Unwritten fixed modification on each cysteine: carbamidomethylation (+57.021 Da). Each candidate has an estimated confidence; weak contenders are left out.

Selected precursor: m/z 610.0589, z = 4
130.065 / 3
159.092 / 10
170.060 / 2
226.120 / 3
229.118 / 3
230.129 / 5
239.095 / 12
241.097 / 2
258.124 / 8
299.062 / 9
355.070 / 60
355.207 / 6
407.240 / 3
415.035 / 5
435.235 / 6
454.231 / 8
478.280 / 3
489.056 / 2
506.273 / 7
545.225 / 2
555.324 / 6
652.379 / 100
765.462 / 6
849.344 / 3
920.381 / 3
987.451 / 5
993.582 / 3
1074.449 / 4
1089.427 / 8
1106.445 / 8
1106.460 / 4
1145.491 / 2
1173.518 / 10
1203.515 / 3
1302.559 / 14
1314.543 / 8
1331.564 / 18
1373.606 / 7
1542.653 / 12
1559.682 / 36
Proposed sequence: WAEGEFRDDPQLDLIPSLHAK
P(correct): 0.99
Next best: none
Molecular formula: C110H165N29O34
Error: -0.4 ppm
Bonds covered: 10 of 20
Order not shown by the fragments: W1-A2, E3-D9, S17-L18, H19-K21
Fragment annotation:
- 652.379: y6
- 1559.682: b13
- 1331.564: b11
- 1542.653: b13-NH3
- 159.092: Imm-W
- 1314.543: b11-NH3
- 454.231: internal-DPQL
- 258.124: b2
- 1089.427: b9-NH3
- 506.273: internal-PSLHA
- 435.235: internal-PSLH
- 355.207: y3
- 765.462: y7
- 555.324: y5
- 230.129: a2
- 1106.460: b9
- 1203.515: b10
- 993.582: y9
- 226.120: internal-PQ
- 229.118: internal-LD
- 545.225: b9-NH3++

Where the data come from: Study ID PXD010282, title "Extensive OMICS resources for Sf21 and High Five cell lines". Species in the dataset: Spodoptera frugiperda and Trichoplusia ni. Conditions of this sample: strain: High Five; material: cells; extract: tryptic peptides, high pH reversed-phase prefractionated; method: MaxQuant Andromeda peak list, HCD FTMS. Cleaved with trypsin. Multiply charged fragments may be listed at their singly charged m/z, since the data were charge-deconvoluted.